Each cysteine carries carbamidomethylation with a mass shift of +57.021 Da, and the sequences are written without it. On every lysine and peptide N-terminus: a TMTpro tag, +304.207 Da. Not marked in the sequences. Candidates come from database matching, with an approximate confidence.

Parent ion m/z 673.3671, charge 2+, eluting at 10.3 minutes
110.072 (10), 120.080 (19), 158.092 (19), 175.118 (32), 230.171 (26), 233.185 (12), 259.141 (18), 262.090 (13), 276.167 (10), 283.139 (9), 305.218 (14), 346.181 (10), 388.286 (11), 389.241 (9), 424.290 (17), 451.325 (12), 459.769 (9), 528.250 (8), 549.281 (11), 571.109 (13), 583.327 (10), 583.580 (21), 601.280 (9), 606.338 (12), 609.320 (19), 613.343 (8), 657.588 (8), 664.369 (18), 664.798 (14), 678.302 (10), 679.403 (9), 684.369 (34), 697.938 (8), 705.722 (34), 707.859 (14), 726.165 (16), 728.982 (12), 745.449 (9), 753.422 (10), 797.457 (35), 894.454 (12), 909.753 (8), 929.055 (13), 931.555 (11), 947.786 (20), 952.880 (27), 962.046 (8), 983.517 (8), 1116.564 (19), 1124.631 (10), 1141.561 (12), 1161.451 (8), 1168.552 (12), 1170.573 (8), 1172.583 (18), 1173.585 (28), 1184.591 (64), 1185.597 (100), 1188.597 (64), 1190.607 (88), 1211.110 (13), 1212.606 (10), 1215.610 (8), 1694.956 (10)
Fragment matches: 175.12 y1, 276.17 y2, 549.28 y4, 894.45 y7, 583.33 b2, 684.37 b3, 797.46 b4, 158.09 y1-NH3, 259.14 y2-NH3, 424.29 a1, 664.37 parent-H2O^2, 120.08 imm F
First choice: FMTILCTR
Certainty: near certain
Not ruled out: none
Chemical formula: C53[13C]7H101N13[15N]2O15S2; Monoisotopic mass: 1344.7219 Da; Intensity explained: 20%; Protein match: Annexin A6 (ANXA6, P08133); Taxon: Homo sapiens

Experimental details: Organism(s): Homo sapiens. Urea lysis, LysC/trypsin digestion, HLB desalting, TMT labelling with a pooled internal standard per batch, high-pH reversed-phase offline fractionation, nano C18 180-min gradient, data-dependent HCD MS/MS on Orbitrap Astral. Sample details: run type: fraction series; material: spinal cord tissue; extract: high-pH reversed-phase peptide fraction; fraction: 43. Digested with trypsin. Peptides were fragmented with HCD and the spectra were recorded on Orbitrap Astral.